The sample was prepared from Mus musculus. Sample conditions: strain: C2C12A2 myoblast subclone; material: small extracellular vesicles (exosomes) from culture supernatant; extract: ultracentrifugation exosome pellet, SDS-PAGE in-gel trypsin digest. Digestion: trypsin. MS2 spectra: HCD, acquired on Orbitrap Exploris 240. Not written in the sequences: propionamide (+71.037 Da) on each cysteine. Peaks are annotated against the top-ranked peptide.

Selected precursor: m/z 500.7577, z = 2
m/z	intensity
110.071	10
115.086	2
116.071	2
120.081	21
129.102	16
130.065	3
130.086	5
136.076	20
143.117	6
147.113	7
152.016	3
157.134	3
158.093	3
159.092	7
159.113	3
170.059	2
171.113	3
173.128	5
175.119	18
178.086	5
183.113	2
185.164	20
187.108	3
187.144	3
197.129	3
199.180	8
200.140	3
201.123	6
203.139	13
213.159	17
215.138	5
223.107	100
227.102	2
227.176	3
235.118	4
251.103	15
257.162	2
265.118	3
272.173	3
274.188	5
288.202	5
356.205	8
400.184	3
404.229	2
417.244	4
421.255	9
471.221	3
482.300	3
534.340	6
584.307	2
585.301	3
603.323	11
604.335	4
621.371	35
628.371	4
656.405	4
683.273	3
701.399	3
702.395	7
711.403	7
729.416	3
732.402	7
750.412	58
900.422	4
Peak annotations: 223.107 is a2+, 750.412 is y6+, 621.371 is y5+, 120.081 is immonium F, 136.076 is immonium Y, 175.119 is y1+, 251.103 is b2+, 421.255 is y3+, 732.402 is y6-H2O+, 534.340 is y4+, 201.123 is int. SL, 173.128 is int. SL-CO, 274.188 is y2+, 158.093 is y1-NH3+, 183.113 is int. SL-H2O, 257.162 is y2-NH3+, 404.229 is y3-NH3+
Rank 1: SYESLFVR
ID confidence: 99%
PTMs: none; Calculated monoisotopic mass: 999.5025 Da; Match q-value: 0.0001; From protein: Cartilage-associated protein (Crtap, Q9CYD3); Neutral mass: 999.501 Da; Stretches of unproven order: S1-Y2